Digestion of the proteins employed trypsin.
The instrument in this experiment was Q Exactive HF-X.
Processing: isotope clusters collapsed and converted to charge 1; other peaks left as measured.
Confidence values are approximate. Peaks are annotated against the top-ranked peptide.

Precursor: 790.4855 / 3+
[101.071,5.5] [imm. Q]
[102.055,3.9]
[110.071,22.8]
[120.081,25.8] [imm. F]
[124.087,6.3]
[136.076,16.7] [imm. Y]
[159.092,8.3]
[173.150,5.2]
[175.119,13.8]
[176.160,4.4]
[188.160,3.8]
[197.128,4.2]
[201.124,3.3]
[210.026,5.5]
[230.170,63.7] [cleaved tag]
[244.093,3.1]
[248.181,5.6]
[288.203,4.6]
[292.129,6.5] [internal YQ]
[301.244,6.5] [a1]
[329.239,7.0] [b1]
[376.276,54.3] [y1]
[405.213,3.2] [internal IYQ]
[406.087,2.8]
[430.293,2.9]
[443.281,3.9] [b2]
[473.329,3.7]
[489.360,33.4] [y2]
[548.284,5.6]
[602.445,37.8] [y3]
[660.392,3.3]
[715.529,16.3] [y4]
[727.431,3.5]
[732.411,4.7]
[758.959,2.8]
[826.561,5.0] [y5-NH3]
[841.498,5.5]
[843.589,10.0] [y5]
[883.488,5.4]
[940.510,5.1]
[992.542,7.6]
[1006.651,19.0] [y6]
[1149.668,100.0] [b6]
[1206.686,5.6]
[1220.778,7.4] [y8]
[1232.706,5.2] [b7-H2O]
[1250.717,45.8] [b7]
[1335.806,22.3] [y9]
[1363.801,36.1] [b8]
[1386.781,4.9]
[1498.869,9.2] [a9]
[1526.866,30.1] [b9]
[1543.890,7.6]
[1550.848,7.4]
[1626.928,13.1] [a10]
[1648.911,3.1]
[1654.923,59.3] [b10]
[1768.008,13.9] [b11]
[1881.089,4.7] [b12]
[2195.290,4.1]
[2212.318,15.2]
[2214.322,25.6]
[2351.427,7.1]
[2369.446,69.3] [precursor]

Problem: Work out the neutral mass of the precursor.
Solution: Using (m/z − 1.00728) × 3, the mass is 2368.435 Da.

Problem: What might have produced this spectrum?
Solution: (+229.16)-VNSK(+229.16)FDTIYQILLK(+229.16)
Chance of being right: 0.99
Close rivals: none

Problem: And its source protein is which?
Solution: E3 ubiquitin/ISG15 ligase TRIM25 (TRIM25, Q14258), residues 270 to 283.

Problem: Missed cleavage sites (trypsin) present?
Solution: 1 in total, after K4.

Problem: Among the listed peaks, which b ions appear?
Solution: b1, b2, b6, b7, b8, b9, b10, b11 and b12.